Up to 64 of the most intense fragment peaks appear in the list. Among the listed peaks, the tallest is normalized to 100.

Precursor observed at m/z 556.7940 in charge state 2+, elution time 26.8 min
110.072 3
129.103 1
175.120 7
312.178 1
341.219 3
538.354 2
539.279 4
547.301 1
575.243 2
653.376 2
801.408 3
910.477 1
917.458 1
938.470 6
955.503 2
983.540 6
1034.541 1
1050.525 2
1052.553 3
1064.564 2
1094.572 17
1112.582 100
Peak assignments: [(175.120, "y1 +R"), (312.178, "y2 +H"), (653.376, "y5 +DLL"), (983.540, "y8 +SSR"), (575.243, "b5"), (801.408, "b7 +LL"), (938.470, "b8 +H"), (910.477, "a8"), (1112.582, "precursor"), (110.072, "imm. H")]
Possible peptides: {"ESSRDLLHR": "99%"}
Mods: none | Elemental formula: C45H77N17O16 | Calculated monoisotopic mass: 1111.5734 Da | Precursor mass error: +0.0 ppm | Explained intensity: 77% | From protein: Serine beta-lactamase-like protein LACTB, mitochondrial (LACTB, P83111) | Taxon: Homo sapiens | Observed mass: 1111.573 Da | Order not shown by the fragments: S2-R4

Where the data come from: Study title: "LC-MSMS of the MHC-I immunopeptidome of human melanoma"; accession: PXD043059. The origin of the sample is Homo sapiens. Recorded for this sample: extract: MHC class I immunoprecipitated peptides. Data were acquired on peptides that had not been treated with a protease. Acquisition instrument: orbitrap.